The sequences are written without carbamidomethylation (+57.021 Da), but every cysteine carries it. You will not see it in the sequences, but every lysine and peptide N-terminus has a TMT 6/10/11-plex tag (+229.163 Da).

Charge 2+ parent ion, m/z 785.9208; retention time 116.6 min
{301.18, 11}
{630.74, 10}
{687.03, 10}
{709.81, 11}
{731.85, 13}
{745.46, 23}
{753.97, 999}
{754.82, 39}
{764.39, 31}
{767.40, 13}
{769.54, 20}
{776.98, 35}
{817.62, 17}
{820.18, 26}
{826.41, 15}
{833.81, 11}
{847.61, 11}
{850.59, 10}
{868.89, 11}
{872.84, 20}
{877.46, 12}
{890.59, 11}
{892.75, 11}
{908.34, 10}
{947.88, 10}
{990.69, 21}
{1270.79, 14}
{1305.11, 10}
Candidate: ASFQTLIQM[Oxidation]MR (50%) or ASFQTLIQMM[Oxidation]R (40%)
The fragments leave the site open.
Protein: Inositol 1,4,5-trisphosphate-gated calcium channel ITPR1 (ITPR1, Q14643); Position in protein: 1359-1369
Annotation for the leading candidate: 764.39 -> b5; 776.98 -> parent-H2O 2+; 877.46 -> b6; 990.69 -> b7

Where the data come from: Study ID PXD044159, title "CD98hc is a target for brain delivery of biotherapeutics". organism=Homo sapiens. Peptides were generated by digestion with trypsin. Fragmentation: CID; instrument: Orbitrap Fusion. Fragments were measured at unit resolution, so match them within 0.5 m/z.